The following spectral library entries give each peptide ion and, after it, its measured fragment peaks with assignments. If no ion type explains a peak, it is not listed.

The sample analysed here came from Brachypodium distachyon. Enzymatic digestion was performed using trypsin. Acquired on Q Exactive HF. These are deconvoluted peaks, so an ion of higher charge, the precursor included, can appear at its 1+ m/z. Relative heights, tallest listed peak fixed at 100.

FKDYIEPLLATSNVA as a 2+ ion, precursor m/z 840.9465
120.081|45 [imm F]
136.075|35 [imm Y]
189.122|31 [y2]
276.170|17 [b2]
301.152|24 [SNV internal]
303.131|29 [TSN internal]
363.200|15 [a3]
391.196|17 [b3]
395.264|24 [PLLA internal]
402.199|34 [TSNV internal]
473.234|23 [y5-H2O]
496.311|13 [PLLAT internal]
667.349|16 [b5]
767.401|30 [y14(2+)]
796.389|100 [b6]
885.508|18 [y9]
1006.522|34 [b8]
1190.645|26 [b10]
Certainty: almost certain

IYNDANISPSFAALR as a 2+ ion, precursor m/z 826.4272
120.081|4 [imm F]
136.076|28 [imm Y]
175.119|12 [y1]
228.134|4 [NI internal]
230.077|8 [ND internal]
249.160|26 [a2]
277.154|15 [b2]
278.113|7 [YN internal]
288.204|3 [y2]
301.114|12 [NDA internal]
391.197|3 [b3]
393.140|9 [YND internal]
414.196|4 [DANI internal]
415.158|5 [NDAN internal]
464.176|5 [YNDA internal]
506.222|6 [b4]
560.237|3 [b5-NH3]
674.277|5 [b6-NH3]
691.302|5 [b6]
761.430|51 [y7]
848.461|100 [y8]
961.547|28 [y9]
1075.590|39 [y10]
1146.626|18 [y11]
1261.658|8 [y12]
1375.691|9 [y13]
Certainty: almost certain